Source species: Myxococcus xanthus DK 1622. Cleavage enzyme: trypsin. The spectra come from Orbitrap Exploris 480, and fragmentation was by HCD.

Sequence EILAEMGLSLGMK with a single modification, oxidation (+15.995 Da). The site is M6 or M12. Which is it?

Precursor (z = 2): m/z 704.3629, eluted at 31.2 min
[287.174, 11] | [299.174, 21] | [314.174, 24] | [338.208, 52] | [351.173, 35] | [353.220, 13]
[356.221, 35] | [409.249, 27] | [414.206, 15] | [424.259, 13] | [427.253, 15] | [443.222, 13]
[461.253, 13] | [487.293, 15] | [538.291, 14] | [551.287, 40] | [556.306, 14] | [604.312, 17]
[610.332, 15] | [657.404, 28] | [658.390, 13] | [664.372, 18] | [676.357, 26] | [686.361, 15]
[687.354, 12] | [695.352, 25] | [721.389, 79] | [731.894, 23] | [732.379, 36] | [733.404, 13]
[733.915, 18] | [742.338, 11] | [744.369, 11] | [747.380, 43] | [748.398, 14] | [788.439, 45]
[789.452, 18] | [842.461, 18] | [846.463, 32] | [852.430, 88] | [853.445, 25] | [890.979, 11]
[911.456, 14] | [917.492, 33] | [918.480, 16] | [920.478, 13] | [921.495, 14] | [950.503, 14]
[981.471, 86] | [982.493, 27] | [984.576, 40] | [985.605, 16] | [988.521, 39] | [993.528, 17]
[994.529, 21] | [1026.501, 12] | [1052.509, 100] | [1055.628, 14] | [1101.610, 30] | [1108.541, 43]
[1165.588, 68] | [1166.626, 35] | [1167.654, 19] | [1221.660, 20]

A fit to y3 at 351.173, y5 at 551.287 and y7 at 721.389 is obtained with M12 and not with M6. Site assignment: M12 (EILAEMGLSLGM[Oxidation]K).

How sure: 99%
Peaks accounted for: 351.173: y3, 551.287: y5, 664.372: y6, 721.389: y7, 852.430: y8, 981.471: y9, 1052.509: y10, 1165.588: y11, 356.221: b3, 427.253: b4, 556.306: b5, 744.369: b7, 287.174: y3-CH4SO, 788.439: y8-CH4SO, 338.208: b3-H2O, 409.249: b4-H2O, 538.291: b5-H2O, 695.352: precursor-H2O(2+)